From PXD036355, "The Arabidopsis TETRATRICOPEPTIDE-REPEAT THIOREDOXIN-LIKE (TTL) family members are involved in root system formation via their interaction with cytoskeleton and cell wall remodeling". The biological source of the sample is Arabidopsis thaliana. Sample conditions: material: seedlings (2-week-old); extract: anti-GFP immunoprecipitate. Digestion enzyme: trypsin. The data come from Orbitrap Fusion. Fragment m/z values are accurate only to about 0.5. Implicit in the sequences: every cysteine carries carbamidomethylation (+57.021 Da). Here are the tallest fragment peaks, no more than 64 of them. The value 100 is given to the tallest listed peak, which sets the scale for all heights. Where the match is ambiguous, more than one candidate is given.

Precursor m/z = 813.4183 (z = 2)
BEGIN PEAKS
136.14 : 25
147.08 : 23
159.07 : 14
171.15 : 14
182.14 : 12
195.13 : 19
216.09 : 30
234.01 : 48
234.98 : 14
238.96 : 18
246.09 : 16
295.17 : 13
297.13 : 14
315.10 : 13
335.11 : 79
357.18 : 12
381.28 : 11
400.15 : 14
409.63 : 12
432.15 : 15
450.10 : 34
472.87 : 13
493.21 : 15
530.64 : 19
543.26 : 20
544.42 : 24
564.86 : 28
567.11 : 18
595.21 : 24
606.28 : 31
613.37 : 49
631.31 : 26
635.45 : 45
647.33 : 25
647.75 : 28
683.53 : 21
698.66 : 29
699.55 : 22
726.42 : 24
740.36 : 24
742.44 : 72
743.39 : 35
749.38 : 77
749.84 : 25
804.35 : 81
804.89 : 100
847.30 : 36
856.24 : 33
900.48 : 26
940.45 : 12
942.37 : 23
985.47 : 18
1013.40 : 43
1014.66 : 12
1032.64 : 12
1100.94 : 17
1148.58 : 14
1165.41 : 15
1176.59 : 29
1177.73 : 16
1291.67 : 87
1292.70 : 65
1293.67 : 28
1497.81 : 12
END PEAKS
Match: SGTSPKRWIYDTSK (confidence 95%)
PTMs: none | Error: +0.7 ppm | Matched intensity: 44% | Backbone bonds with an ion: 8 of 13 | Observed mass: 1624.822 Da
Identified fragments: imm(Y) 136.14; y1 147.08; imm(W) 159.07; y2-18 216.09; y2 234.01; b3 246.09; b4-18 315.10; y3 335.11; y4-18 432.15; y4 450.10; y5-18 595.21; y5 613.37; y10^2 647.33; y6 726.42; b13^2 740.36; parent-18^2 804.35; b8 900.48; b9 1013.40; a10 1148.58; b10 1176.59; b10 isotope 1177.73; b11 1291.67; b11 isotope 1292.70